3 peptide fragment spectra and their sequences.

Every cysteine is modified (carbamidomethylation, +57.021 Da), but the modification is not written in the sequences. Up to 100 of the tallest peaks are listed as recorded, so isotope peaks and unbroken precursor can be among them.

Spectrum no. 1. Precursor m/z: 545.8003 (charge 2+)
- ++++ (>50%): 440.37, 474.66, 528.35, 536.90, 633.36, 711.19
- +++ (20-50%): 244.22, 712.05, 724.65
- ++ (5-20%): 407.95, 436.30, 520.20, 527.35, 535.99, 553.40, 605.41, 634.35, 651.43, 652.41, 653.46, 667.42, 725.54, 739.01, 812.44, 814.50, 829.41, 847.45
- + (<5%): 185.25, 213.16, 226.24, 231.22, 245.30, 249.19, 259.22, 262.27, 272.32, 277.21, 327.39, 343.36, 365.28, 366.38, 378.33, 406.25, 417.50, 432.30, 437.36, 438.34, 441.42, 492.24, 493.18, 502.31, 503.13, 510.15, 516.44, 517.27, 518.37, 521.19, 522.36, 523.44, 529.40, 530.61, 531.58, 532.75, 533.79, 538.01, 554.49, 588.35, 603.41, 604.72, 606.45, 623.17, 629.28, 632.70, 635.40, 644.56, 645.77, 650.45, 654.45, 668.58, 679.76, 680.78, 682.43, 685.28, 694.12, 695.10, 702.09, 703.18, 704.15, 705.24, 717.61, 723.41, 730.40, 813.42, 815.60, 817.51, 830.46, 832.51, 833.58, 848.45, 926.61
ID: EFFNIPVPK
Confidence: 99%
Matched peaks: [(244.22, "y2"), (343.36, "y3"), (440.37, "y4"), (553.40, "y5"), (667.42, "y6"), (814.50, "y7"), (407.95, "y7++"), (651.43, "b5"), (847.45, "b7"), (226.24, "y2-H2O"), (259.22, "b2-H2O"), (406.25, "b3-H2O"), (520.20, "b4-H2O"), (633.36, "b5-H2O"), (829.41, "b7-H2O"), (249.19, "a2"), (536.90, "prec-H2O++"), (441.42, "y4 isotope"), (554.49, "y5 isotope"), (668.58, "y6 isotope"), (815.60, "y7 isotope"), (848.45, "b7 isotope")]

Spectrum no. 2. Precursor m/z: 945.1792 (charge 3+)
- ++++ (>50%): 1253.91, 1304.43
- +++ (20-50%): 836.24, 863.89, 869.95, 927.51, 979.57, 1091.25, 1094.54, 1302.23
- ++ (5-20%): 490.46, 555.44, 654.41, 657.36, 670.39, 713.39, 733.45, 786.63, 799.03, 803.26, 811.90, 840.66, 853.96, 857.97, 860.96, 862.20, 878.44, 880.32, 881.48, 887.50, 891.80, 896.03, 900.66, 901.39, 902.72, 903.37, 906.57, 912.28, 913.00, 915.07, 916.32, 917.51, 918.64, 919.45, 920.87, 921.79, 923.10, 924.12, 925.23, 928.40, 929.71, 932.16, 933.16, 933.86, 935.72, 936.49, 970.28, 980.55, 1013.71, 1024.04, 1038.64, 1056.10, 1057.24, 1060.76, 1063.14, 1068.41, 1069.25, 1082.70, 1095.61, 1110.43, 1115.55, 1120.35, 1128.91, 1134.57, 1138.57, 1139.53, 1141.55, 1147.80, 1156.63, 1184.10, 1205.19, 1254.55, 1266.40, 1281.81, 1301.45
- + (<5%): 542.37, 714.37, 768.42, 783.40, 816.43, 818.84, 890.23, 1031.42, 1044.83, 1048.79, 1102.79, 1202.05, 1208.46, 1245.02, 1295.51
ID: ALASGDVVLLENIEESVDPVLDPLIGR
Confidence: 90%
Matched peaks: [(555.44, "y5"), (670.39, "y6"), (783.40, "y7"), (979.57, "y9"), (490.46, "y9++"), (1094.54, "y10"), (713.39, "b8"), (1068.41, "b11"), (1082.70, "b21++"), (980.55, "y9 isotope"), (1069.25, "b11 isotope"), (1095.61, "y10 isotope")]

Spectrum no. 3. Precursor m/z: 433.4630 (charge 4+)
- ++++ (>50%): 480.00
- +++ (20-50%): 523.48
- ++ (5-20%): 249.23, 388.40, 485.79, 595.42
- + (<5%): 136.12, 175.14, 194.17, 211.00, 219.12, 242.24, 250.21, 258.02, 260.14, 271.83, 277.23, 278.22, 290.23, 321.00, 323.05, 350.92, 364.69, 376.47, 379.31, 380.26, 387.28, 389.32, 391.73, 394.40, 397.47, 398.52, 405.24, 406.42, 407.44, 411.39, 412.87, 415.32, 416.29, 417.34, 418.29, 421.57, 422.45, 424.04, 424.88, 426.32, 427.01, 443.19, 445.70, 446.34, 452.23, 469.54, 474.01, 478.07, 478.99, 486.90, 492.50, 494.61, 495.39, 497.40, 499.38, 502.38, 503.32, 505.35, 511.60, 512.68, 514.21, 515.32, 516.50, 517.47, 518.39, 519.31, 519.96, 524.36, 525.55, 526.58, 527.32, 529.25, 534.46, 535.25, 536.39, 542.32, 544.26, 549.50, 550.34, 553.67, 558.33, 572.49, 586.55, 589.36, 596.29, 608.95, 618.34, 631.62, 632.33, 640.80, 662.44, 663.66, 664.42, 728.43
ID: YLQHWLDMEKPDR
Confidence: 99%
Matched peaks: [(388.40, "y6++"), (445.70, "y7++"), (502.38, "y8++"), (595.42, "y9++"), (485.79, "y11+++"), (523.48, "y12+++"), (277.23, "b2"), (478.99, "b7++"), (249.23, "a2"), (480.00, "y11-H2O+++ or y11-NH3+++")]

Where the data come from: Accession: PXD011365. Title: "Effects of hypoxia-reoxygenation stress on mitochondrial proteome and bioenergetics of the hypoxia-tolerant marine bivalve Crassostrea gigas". The sample analysed here came from Magallana gigas. The protease here was trypsin. The fragment scans are low resolution (about ±0.5 m/z).